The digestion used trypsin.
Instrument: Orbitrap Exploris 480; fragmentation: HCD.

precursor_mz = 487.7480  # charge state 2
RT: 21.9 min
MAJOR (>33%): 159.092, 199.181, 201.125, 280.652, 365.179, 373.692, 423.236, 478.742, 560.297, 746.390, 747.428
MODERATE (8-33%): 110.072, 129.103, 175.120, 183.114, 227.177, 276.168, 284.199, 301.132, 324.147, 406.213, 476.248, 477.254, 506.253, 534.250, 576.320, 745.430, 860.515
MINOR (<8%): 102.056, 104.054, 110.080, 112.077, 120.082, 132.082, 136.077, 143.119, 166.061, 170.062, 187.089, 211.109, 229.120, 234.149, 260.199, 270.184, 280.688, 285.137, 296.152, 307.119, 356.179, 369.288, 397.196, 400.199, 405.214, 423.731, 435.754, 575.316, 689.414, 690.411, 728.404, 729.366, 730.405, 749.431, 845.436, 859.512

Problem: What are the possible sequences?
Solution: EVWHFTR
Match confidence: secure, 99%

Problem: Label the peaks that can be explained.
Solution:
mz,ion
175.120,y(1) +R
276.168,y(2) +T
423.236,y(3) +F
560.297,y(4) +H
280.652,y(4)²⁺
373.692,y(5)²⁺ +W
229.120,b(2) +EV
406.213,y(3)-NH3
365.179,y(5)-NH3²⁺
211.109,b(2)-H2O
534.250,b(4)-H2O
102.056,a(1)
201.125,a(2)
478.742,precursor-H2O²⁺
285.137,internal HF
296.152,internal WH-CO
324.147,internal WH
110.072,imm. H
120.082,imm. F
159.092,imm. W
Probably mixed in: LIGLVAGNSK [z=2] - b(2) 227.177, b(3) 284.199, y(4) 405.214, y(5) 476.248, y(6) 575.316